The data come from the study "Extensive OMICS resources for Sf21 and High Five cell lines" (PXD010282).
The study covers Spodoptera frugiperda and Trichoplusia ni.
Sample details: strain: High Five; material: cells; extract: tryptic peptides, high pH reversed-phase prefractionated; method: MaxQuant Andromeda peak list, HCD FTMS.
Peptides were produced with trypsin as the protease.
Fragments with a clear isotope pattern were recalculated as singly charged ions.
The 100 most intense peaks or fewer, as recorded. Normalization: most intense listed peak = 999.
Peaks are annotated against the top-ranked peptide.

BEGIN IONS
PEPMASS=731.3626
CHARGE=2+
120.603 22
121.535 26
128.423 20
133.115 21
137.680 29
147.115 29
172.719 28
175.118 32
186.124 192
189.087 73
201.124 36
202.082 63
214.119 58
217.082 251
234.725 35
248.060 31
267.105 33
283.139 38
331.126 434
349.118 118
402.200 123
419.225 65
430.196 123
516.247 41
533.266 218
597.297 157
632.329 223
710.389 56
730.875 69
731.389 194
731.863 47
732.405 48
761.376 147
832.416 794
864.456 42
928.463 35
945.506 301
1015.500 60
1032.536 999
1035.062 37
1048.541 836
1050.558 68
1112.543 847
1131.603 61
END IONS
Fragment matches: 147.115 y1 +K, 419.225 y4 +NAS, 533.266 y5 +N, 632.329 y6 +V, 761.376 y7 +E, 832.416 y8 +A, 945.506 y9 +I, 1032.536 y10 +S, 1131.603 y11 +V, 217.082 b2 +SE, 331.126 b3 +N, 430.196 b4 +V, 402.200 y4-NH3, 516.247 y5-NH3, 928.463 y9-NH3, 1015.500 y10-NH3, 189.087 a2, 186.124 int(NV-CO), 201.124 int(SI), 214.119 int(NV)
Call: SENVSIAEVNNASK
How sure: very high
Alternative assignments: none in contention
Modifications: none; Molecular formula: C59H100N18O25; Theoretical neutral mass: 1460.7107 Da; Mass error: -0.0 ppm; Cleavages seen: 10 of 13; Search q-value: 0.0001; From protein: DNA ligase 1 isoform X1 (LOC113501346, A0A7E5WDK9); Position in protein: 91-104; Precursor neutral mass: 1460.711 Da; Residues whose order the peaks leave open: S1-E2, N11-S13